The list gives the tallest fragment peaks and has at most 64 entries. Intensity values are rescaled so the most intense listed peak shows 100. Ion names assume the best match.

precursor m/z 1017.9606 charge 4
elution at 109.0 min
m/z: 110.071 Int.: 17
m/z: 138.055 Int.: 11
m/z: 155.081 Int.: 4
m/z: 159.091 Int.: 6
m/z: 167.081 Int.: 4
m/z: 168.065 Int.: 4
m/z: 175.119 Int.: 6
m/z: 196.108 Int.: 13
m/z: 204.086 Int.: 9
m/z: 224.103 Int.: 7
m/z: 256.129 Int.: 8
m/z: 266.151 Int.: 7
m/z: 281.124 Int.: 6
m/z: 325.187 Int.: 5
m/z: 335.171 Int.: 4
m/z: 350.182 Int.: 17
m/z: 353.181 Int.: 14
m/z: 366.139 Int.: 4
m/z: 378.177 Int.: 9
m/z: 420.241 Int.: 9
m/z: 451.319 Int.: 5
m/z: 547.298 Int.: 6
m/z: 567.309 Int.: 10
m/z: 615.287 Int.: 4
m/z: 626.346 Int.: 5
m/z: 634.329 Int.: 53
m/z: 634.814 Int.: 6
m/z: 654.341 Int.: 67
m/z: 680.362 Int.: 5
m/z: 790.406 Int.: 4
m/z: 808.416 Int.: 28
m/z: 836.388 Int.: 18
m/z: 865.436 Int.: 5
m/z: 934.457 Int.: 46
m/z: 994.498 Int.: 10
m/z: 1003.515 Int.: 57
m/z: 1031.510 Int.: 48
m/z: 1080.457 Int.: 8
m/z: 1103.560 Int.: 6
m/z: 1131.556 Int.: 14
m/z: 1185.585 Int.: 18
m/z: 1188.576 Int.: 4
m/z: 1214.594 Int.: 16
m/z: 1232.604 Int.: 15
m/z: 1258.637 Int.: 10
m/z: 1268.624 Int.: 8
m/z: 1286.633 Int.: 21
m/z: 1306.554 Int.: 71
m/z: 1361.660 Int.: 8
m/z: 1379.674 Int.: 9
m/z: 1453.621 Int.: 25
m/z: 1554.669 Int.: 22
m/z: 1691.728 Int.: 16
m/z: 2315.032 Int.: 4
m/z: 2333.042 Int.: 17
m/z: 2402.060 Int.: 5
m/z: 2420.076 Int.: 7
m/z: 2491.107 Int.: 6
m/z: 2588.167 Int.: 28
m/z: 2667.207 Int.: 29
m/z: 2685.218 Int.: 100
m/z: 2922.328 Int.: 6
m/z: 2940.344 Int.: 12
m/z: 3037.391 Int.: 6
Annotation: immonium H at 110.071, int. PG at 155.081, immonium W at 159.091, y1 at 175.119, int. PGT at 256.129, int. PPA at 266.151, int. PPGT at 353.181, b1 at 420.241, y4 at 547.298, b2 at 567.309, a3 at 626.346, y5 at 634.329, b3 at 654.341, b5-18 at 790.406, b5 at 808.416, y7 at 836.388, b6 at 865.436, b7-98 at 934.457, b8-98 at 1031.510, y9 at 1080.457, b10-98 at 1185.585, b11-98 at 1286.633, y11 at 1306.554, y12 at 1453.621, y13 at 1554.669, y14 at 1691.728, y20-18 at 2315.032, y20 at 2333.042, y21-18 at 2402.060, y21 at 2420.076, y22 at 2491.107, y23 at 2588.167, y24-18 at 2667.207, y24 at 2685.218, y27-18 at 2922.328, y27 at 2940.344, y28 at 3037.391
Match: (+304.21)-DFSPGGS(+79.97)PPGTPPASPLSSAWHTFPEEDSDSPQFR
Chance of being right: 99%
PTMs: a TMTpro tag on the N-terminus and phosphorylation on S7
Elemental formula: C172[13C]7H256N43[15N]2O62P
Calculated mass: 4067.8176 Da
Bond coverage: 21 of 34
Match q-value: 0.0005
Protein match: TBC1 domain family member 4 (Tbc1d4, D3ZGN0)
Residues: 612-646
Measured neutral mass: 4067.813 Da
Order not fixed by the main ion series: P4-G5, P9-T11, P16-W21, P25-E26, E27-D28, S29-D30, P32-F34

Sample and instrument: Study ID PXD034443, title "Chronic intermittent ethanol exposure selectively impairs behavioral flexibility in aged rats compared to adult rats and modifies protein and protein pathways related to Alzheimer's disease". Sample from Rattus norvegicus. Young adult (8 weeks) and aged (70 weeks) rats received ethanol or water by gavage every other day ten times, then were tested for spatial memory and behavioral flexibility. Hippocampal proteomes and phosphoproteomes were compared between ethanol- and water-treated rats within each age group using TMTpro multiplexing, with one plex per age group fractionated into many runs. Proteins were digested with trypsin. What were the spectra measured on? Q Exactive HF.